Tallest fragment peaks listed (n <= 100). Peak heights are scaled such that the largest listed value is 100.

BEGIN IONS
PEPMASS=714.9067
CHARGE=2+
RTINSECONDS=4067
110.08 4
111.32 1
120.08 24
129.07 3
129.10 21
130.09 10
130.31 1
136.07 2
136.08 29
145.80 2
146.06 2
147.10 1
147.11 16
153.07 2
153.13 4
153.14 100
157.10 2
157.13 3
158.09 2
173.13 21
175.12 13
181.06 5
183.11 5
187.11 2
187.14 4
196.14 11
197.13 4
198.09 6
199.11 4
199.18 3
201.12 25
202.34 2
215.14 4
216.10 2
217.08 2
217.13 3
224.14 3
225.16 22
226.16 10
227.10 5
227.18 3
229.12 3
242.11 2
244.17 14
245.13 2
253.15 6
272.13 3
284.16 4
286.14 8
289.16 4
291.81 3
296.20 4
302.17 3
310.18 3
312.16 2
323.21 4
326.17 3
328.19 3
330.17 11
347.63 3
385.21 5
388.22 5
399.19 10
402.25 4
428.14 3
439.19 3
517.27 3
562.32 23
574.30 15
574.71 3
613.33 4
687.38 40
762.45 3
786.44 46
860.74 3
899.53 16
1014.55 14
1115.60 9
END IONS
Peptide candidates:
  LSLTDIVID(+57.02)INR (medium, 75%)
Neutral mass: 1427.799 Da
Ion assignments: 175.12 y1, 289.16 y2, 402.25 y3, 574.30 y4, 687.38 y5, 786.44 y6, 899.53 y7, 1014.55 y8, 1115.60 y9, 201.12 b2, 158.09 y1-NH3, 272.13 y2-NH3, 385.21 y6-NH3^2+, 183.11 b2-H2O, 296.20 b3-H2O, 173.13 a2, 284.16 int. SLT-H2O, 302.17 int. SLT, 312.16 int. LTD-H2O, 328.19 int. DIV, 330.17 int. LTD

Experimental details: The biological source of the sample is Arabidopsis thaliana. The proteins were cleaved with trypsin. Frag. method: HCD.